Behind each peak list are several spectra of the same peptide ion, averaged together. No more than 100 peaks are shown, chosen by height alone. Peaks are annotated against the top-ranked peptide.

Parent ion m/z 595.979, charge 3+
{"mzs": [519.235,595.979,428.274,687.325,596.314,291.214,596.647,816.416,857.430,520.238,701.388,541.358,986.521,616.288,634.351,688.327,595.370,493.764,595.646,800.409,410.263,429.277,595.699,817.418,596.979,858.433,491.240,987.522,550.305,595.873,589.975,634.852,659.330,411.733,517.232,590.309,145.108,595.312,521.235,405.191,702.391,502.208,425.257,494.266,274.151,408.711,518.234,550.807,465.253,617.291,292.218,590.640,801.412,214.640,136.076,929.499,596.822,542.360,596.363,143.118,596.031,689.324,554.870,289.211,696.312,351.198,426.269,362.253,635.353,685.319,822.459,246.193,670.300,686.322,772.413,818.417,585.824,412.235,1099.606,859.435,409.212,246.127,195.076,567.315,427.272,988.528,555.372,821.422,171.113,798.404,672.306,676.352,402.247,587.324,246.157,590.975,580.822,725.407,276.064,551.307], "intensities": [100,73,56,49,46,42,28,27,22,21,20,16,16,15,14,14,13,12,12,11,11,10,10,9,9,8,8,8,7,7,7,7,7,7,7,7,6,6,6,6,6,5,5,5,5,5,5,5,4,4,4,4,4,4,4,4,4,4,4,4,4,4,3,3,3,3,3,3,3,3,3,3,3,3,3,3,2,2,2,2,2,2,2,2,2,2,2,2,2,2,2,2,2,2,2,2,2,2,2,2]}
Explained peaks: 143.118 int(LG-CO); 145.108 intact tag; 171.113 int(LG); 214.640 y2++; 246.157 a1+; 274.151 b1+; 276.064 int(DC[Carbamidomethyl]); 291.214 y1+; 292.218 y1+ iso1; 351.198 y4++; 405.191 b2+; 408.711 y5++; 409.212 y5++ iso1; 410.263 y2-H2O+; 428.274 y2+; 429.277 y2+ iso1; 465.253 y6++; 491.240 a3+; 493.764 y7++; 494.266 y7++ iso1; 502.208 b3-NH3+; 519.235 b3+; 520.238 b3+ iso1; 521.235 b3+ iso2; 541.358 y3+; 542.360 y3+ iso1; 550.305 y8++; 550.807 y8++ iso1; 551.307 y8++ iso2; 567.315 int(PALGID); 585.824 y9++; 589.975 prec-H2O+++; 590.309 prec-H2O+++ iso1; 590.640 prec-H2O+++ iso2; 590.975 prec-H2O+++ iso3; 595.979 prec+++; 596.314 prec+++ iso1; 596.647 prec+++ iso2; 596.979 prec+++ iso3; 616.288 b4+; 617.291 b4+ iso1; 634.351 y10++; 634.852 y10++ iso1; 635.353 y10++ iso2; 659.330 a5+; 670.300 b5-NH3+; 687.325 b5+; 688.327 b5+ iso1; 689.324 b5+ iso2; 701.388 y4+; 702.391 y4+ iso1; 772.413 a6+; 798.404 y5-H2O+; 800.409 b6+; 801.412 b6+ iso1; 816.416 y5+; 817.418 y5+ iso1; 818.417 y5+ iso2; 857.430 b7+; 858.433 b7+ iso1; 859.435 b7+ iso2; 929.499 y6+; 986.521 y7+; 987.522 y7+ iso1; 988.528 y7+ iso2; 1099.606 y8+
Peptide call: [iTRAQ4plex]-EMNPALGIDC[Carbamidomethyl]LHK[iTRAQ4plex] (secure, 99%)
Modifications: an iTRAQ 4-plex tag on the N-terminus, carbamidomethylation on C10 and an iTRAQ 4-plex tag on K13
Molecular formula: C71[13C]6H128N20[15N]2O22S2
Backbone bonds with an ion: 12 of 12
Residues the ladder does not order: none

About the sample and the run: This sample is of Plasmodium falciparum origin. Fragmentation technique: HCD.